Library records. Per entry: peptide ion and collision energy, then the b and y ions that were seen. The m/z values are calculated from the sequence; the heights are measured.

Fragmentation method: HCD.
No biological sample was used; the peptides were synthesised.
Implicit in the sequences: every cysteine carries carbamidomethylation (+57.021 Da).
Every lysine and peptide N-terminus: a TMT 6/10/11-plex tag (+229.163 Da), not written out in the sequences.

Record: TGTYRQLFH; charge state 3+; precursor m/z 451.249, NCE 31
156.077 100 y1
303.145 13 y2
331.218 2 b1
388.239 6 b2
404.729 24 b5(2+)
416.229 1 y3
468.759 46 b6(2+)
489.287 17 b3
525.301 63 b7(2+)
544.288 2 y4
598.835 86 b8(2+)
652.350 7 b4
808.451 2 b5
863.452 2 y6
936.510 2 b6
1049.594 6 b7

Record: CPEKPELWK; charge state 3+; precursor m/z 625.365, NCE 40
376.276 63 y1
390.201 100 b1
487.281 23 b4(2+)
535.807 3 b5(2+)
562.355 49 y2
600.328 25 b6(2+)
616.296 27 b3
629.900 16 y6(2+)
656.870 10 b7(2+)
675.439 34 y3
694.421 5 y7(2+)
742.948 53 y8(2+)
749.910 4 b8(2+)
804.482 9 y4
901.534 89 y5
973.554 7 b4
1199.649 4 b6
1312.734 4 b7

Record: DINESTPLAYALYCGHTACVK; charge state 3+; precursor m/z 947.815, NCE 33
345.197 28 b1
376.276 68 y1
458.281 13 b2
472.763 32 y6(2+)
475.344 21 y2
501.274 15 y7(2+)
572.324 12 b3
581.289 31 y8(2+)
662.821 28 y9(2+)
701.367 24 b4
706.412 69 y4
719.363 23 y10(2+)
754.881 18 y11(2+)
788.399 19 b5
807.460 76 y5
836.413 9 y12(2+)
871.931 6 y13(2+)
889.446 100 b6
944.518 20 y6
977.000 10 y15(2+)
1001.540 38 y7
1017.993 5 b16(2+)
1068.517 10 b17(2+)
1099.583 19 b8
1104.036 3 b18(2+)
1161.571 32 y8
1170.620 32 b9
1324.634 20 y9
1333.684 11 b10
1404.721 12 b11
1437.718 11 y10
1508.755 4 y11
1517.805 6 b12
1671.818 3 y12

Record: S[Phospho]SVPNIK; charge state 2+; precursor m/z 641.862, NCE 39
350.731 6 y4(2+)
376.276 30 y1
397.169 10 b1
484.201 3 b2
489.360 12 y2
583.269 13 b3
603.403 7 y3
700.456 100 y4
794.365 2 b5
799.524 7 y5
886.556 6 y6
907.449 1 b6

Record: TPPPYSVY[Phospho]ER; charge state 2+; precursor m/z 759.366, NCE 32
175.119 10 y1
331.218 100 b1
497.208 5 y7(2+)
545.734 25 y8(2+)
547.191 2 y3
594.260 45 y9(2+)
646.260 2 y4
733.292 5 y5
785.440 3 b5
872.472 2 b6
896.355 2 y6
971.540 2 b7
993.408 14 y7
1090.460 12 y8
1187.513 57 y9
1343.612 3 b9